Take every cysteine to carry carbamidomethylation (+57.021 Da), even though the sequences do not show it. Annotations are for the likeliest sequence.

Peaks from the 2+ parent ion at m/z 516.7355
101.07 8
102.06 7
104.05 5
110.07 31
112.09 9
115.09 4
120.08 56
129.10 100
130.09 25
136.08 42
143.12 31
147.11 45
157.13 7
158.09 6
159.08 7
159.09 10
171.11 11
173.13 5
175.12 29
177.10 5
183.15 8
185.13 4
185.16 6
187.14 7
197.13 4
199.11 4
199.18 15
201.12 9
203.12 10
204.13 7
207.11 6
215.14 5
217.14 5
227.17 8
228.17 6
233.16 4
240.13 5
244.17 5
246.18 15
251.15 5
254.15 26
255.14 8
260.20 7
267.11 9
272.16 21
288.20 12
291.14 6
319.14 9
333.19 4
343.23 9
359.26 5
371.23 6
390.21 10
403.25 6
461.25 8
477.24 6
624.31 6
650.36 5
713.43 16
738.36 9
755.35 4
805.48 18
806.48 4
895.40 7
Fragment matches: 147.11 (y1); 333.19 (y2); 390.21 (y3); 461.25 (y4); 624.31 (y5); 738.36 (y6); 129.10 (y1-H2O); 130.09 (y1-NH3); 267.11 (a2); 104.05 (M immonium); 120.08 (F immonium); 136.08 (Y immonium); 159.09 (W immonium)
Assignment: M[+15.9949]FNYAGWK
Match probability: 99%
Modifications: oxidation on M1; Bonds covered: 6 of 7; Protein's organism: Homo sapiens; Residues the ladder does not order: M1-F2

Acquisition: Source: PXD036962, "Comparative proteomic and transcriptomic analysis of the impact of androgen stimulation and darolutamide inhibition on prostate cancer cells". Taxon: Homo sapiens. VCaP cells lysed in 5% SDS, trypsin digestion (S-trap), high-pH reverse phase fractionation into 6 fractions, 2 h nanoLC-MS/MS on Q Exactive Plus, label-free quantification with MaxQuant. Enzymatic digestion was performed using trypsin. Instrument: Q Exactive Plus, HCD.